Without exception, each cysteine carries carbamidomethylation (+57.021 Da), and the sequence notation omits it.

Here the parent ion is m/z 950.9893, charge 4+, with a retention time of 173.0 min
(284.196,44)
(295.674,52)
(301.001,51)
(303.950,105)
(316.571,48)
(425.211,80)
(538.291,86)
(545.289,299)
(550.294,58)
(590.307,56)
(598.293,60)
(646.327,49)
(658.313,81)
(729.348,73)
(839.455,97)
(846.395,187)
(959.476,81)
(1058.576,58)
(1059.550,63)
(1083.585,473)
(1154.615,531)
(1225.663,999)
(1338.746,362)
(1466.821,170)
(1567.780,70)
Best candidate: no peptide assigned
Precursor neutral mass: 3799.928 Da

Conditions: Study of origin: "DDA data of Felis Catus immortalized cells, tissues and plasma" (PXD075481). The sample analysed here came from Felis catus. Sample conditions: material: brain tissue; health: healthy. Proteolytic enzyme: trypsin. Tandem mass spectra were obtained on Q Exactive HF by means of HCD fragmentation.